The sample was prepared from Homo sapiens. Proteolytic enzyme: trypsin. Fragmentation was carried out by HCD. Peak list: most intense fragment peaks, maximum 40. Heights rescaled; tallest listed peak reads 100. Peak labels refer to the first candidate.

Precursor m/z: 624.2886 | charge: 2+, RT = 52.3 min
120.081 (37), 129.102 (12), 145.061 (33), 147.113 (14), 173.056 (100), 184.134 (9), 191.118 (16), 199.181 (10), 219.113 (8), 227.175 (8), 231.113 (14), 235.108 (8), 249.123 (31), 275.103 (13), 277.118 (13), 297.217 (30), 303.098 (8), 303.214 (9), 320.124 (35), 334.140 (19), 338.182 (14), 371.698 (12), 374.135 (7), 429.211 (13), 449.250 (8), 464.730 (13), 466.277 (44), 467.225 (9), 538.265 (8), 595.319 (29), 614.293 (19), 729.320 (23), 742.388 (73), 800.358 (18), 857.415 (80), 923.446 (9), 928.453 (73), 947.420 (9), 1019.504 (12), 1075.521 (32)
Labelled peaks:
ion	m/z
y1	147.11
y2	303.21
y3	466.28
y4	595.32
y5	742.39
y5++	371.70
y6	857.42
y6++	429.21
y7	928.45
y7++	464.73
y8	1075.52
y8++	538.27
b1	173.06
b2	320.12
y1-H2O	129.10
y3-NH3	449.25
a1	145.06
internal-FA-CO	191.12
internal-FA	219.11
internal-FE-CO	249.12
internal-FE	277.12
internal-FAD	334.14
imm F	120.08
Proposed peptide: (carb)-EFADFEYRK [0.99]
PTMs: carbamylation on the N-terminus
Elemental formula: C57H78N14O18
Calculated mass: 1246.5619 Da
Cleavages seen: 8 of 8
Species: Homo sapiens
Measured neutral mass: 1246.563 Da